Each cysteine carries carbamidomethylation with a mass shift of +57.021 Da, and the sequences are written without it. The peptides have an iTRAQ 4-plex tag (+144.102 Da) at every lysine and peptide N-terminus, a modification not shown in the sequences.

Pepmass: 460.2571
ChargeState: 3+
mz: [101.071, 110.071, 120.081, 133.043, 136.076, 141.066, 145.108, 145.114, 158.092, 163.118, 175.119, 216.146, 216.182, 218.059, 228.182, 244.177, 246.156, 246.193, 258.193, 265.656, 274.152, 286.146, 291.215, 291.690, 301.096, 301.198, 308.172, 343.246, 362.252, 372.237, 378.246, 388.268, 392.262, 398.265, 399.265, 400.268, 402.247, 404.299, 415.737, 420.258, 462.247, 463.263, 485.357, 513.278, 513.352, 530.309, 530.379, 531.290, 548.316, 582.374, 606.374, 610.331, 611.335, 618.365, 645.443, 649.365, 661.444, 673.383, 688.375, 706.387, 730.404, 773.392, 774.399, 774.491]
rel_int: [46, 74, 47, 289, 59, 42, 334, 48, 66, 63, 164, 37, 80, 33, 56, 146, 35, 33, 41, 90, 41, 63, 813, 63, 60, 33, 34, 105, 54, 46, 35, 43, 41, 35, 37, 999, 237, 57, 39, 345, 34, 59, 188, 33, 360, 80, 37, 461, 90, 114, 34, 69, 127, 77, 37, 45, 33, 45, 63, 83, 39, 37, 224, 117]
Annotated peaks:
imm(Q)	101.071
imm(C(cam))	133.043
cleaved tag	145.108
a1	216.182
int CG	218.059
b1	244.177
y3-H2O++	265.656
y1	291.215
b2	343.246
b3	400.268
y2-H2O	402.247
y2	420.258
a4	485.357
b4	513.352
y3-H2O	530.309
y3-NH3	531.290
y3	548.316
y4	649.365
b5	673.383
y5-H2O	688.375
y5	706.387
b6	730.404
Peptide candidates: {"VVGICGTQEK": 0.99}
Calculated mass: 1377.7530 Da | Explained intensity: 67% | Backbone bonds with an ion: 9 of 9 | Source protein: Prostaglandin reductase 2 (Ptgr2, Q8VDQ1) | Position in protein: 183-192 | Species: Mus musculus | Neutral mass: 1377.749 Da

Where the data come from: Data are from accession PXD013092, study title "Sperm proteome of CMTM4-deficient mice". Organism: Mus musculus. Sample details: material: sperm; itraq mix: Cmtm4 knockout and wild type. Proteolysis was carried out with trypsin. Measured on Q Exactive.